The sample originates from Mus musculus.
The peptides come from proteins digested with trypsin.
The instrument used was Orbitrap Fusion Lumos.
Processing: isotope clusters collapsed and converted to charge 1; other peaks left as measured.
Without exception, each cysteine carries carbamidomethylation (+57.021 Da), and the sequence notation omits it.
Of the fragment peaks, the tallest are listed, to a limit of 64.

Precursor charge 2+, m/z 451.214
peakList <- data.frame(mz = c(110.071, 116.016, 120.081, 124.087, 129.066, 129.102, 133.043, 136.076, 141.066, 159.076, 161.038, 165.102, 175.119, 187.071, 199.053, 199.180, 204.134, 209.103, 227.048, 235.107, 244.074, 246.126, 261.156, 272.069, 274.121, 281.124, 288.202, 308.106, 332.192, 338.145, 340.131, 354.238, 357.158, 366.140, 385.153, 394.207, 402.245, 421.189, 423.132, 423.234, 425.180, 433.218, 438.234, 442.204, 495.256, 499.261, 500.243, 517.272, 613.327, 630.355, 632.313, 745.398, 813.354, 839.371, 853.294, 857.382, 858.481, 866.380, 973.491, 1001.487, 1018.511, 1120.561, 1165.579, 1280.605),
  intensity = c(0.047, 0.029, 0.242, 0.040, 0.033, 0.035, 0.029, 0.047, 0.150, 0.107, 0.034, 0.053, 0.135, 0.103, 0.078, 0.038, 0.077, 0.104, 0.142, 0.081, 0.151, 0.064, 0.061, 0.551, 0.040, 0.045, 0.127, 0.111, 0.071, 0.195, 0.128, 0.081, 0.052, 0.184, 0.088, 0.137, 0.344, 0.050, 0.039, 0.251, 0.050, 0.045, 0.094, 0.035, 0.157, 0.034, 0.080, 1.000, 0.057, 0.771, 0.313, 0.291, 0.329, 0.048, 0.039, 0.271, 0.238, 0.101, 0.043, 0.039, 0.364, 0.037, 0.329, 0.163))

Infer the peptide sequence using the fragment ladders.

Taking the precursor at m/z 451.214 with its charge of 2+, we get a neutral mass of 900.413 Da.

y ions, from the C-terminus, starting at water plus a proton (19.018):
y1 175.119: +156.101 = R
y2 288.202: +113.083 = L/I
y3 402.245: +114.043 = N
y4 517.272: +115.027 = D
y5 630.355: +113.083 = L/I
Delta mass, final y ion to intact peptide (MH+): 271.07 = a stretch that the mass alone does not identify

Reading from the N-terminal end, the b series starts at a proton (1.007):
b? 272.069: +271.062 = a stretch that the mass alone does not identify
b? 385.153: +113.084 = L/I

These singly charged ions give only part of the sequence: [gap 271.062]LDNLR. Each L may be isoleucine.

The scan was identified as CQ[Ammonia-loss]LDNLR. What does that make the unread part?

271.062 = C[Carbamidomethyl]Q[Ammonia-loss] (calculated 271.063)
Calculated mass 900.412 Da; observed 900.413 Da.

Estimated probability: 90%
Fragment assignments:
| m/z | ion |
|---|---|
| 175.119 | y1 |
| 288.202 | y2 |
| 402.245 | y3 |
| 517.272 | y4 |
| 630.355 | y5 |
| 272.069 | b2 |
| 385.153 | b3 |
| 499.261 | y4-H2O |
| 500.243 | y4-NH3 |
| 613.327 | y5-NH3 |
| 133.043 | a1 |
| 244.074 | a2 |
| 357.158 | a3 |
| 442.204 | p-H2O(2+) |